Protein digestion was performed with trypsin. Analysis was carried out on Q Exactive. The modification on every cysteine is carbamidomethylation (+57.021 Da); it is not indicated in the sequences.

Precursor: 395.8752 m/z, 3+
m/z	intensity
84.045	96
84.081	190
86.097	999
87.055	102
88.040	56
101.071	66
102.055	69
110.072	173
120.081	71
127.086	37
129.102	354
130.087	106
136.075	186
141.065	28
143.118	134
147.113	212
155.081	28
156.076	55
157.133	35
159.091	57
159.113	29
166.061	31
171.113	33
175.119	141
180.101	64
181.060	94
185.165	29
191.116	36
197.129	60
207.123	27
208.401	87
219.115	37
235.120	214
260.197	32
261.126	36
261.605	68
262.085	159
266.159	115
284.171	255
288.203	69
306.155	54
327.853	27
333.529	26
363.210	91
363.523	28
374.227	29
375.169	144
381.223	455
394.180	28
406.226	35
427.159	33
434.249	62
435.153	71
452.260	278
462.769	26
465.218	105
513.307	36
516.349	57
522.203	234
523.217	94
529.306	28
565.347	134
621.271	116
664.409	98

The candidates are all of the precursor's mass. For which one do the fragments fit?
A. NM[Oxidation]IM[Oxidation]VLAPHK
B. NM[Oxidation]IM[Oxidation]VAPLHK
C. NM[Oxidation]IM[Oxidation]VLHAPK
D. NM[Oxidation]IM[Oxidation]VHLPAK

The answer is NM[Oxidation]IM[Oxidation]VLAPHK, option A.

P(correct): 0.99
Fragment matches: immonium K-NH3 at 84.08, immonium L/I at 86.10, a1 at 87.06, immonium H at 110.07, y1-H2O at 129.10, y1-NH3 at 130.09, y1 at 147.11, y3++ at 191.12, internal PH-CO at 207.12, internal PH at 235.12, internal M[Oxidation]I at 261.13, b2 at 262.09, y2-H2O at 266.16, y2 at 284.17, internal APH at 306.16, y3-H2O at 363.21, y7-CH4SO++ at 374.23, b3 at 375.17, y3 at 381.22, y7++ at 406.23, y4-H2O at 434.25, y4 at 452.26, y8++ at 462.77, b4 at 522.20, y5 at 565.35, b5 at 621.27, y6 at 664.41